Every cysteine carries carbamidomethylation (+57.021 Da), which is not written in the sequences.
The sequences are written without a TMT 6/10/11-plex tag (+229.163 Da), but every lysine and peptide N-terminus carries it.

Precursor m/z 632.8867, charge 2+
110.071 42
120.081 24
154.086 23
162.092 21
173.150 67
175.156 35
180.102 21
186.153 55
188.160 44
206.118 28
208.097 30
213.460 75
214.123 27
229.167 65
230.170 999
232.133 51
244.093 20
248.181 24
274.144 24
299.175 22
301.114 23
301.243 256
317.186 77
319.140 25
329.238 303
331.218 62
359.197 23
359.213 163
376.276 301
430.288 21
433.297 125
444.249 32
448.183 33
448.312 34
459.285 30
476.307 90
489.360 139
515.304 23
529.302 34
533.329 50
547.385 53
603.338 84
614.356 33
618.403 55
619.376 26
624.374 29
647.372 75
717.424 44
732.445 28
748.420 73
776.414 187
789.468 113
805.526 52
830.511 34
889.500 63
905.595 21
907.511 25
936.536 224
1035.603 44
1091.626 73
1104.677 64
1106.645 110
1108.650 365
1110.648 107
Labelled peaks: 376.276 y1, 489.360 y2, 618.403 y3, 732.445 y4, 789.468 y5, 936.536 y6, 329.238 b1, 476.307 b2, 533.329 b3, 647.372 b4, 776.414 b5, 889.500 b6, 301.243 a1, 448.312 a2, 619.376 a4, 748.420 a5, 624.374 prec-NH3 2+, 301.114 int GNE, 319.140 int FGN, 448.183 int FGNE, 120.081 Imm-F, 230.170 cleaved tag
Matches: {"VFGNEIK": "firm"}
Molecular formula: C53[13C]8H99N11[15N]2O15
Calculated monoisotopic mass: 1263.7593 Da
Explained intensity: 57%
Bonds covered: 6 of 6
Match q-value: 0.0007
Species: Homo sapiens
Measured neutral mass: 1263.759 Da
Order not fixed by the main ion series: none

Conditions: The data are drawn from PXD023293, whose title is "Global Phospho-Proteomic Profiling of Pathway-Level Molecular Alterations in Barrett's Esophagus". The sample comes from Homo sapiens. Experimental condition: material: esophageal biopsy; multiplexed: Barrett's esophagus, paired adjacent normal and non-Barrett's control biopsies. The peptides come from proteins digested with trypsin. Mass spectrometer used: Q Exactive HF-X. These are deconvoluted peaks, so an ion of higher charge, the precursor included, can appear at its 1+ m/z.